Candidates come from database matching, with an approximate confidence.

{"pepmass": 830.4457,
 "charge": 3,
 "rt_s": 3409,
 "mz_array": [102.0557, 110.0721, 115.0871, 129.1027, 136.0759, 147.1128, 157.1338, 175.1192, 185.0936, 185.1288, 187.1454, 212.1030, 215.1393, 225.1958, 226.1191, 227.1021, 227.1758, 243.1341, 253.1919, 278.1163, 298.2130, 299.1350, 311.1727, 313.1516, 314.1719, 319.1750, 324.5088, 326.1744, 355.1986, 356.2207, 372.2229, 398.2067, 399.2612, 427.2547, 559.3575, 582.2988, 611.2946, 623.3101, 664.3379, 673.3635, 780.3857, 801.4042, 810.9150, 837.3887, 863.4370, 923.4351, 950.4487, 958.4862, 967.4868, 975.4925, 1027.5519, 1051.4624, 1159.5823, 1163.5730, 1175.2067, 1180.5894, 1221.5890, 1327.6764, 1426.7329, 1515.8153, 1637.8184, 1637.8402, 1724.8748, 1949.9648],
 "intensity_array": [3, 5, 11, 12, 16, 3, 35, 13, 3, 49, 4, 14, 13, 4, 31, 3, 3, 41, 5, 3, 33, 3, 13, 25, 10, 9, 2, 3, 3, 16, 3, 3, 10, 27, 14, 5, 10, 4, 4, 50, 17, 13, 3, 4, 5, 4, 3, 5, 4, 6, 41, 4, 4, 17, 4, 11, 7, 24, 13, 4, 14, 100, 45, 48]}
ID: AILELPQSPNVFH[+15.9949]PEKPSAVGSR - 75%
Precursor neutral mass: 2488.315 Da
Matched peaks:
mz,ion
102.0557,E immonium
110.0721,H immonium
157.1338,a2
175.1192,y1
185.0936,int. SP
185.1288,b2
212.1030,int. PN
215.1393,int. LE-CO
226.1191,int. PQ
227.1021,int. PE
227.1758,int. IL
243.1341,int. LE
298.2130,b3
299.1350,int. SPN
311.1727,int. PNV
313.1516,int. PQS
319.1750,y3
355.1986,int. PEK
356.2207,int. ILE
398.2067,int. SPNV
399.2612,a4
427.2547,b4
582.2988,y11-NH3++
611.2946,int. PNVFH[+15.9949]
664.3379,y12++
673.3635,y7
810.9150,y15-NH3++
975.4925,y18++
1027.5519,y10
1163.5730,y11-NH3
1327.6764,y12
1426.7329,y13
1637.8402,y15
1724.8748,y16
1949.9648,y18

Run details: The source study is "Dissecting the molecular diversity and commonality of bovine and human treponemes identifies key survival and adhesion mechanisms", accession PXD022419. Enzyme: trypsin. For these measurements the instrument was Q Exactive.